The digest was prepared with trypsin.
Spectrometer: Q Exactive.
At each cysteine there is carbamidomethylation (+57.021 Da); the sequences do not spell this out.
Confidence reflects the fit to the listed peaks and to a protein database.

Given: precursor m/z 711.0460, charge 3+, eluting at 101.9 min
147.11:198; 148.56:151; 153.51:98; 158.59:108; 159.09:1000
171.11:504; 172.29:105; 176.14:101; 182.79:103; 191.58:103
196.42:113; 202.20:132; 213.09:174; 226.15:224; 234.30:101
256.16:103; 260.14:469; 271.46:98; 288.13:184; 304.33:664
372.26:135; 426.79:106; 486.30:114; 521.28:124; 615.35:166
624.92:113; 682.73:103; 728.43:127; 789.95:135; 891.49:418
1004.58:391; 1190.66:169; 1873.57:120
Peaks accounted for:
147.11: y1
159.09: immonium W
171.11: b2
213.09: int(PD)
226.15: int(PK)
260.14: int(TW-CO)
288.13: int(TW)
372.26: y3
486.30: y4
615.35: y5
728.43: y6
891.49: y7
1004.58: y8
1190.66: y9
Top candidate: GITWGPDTLWIYLENPKK 0.99
Modifications: none
Molecular formula: C102H151N23O27
Error: +0.6 ppm
Matched intensity: 61%
Order not shown by the fragments: G1-I2, T3-L9, P16-K17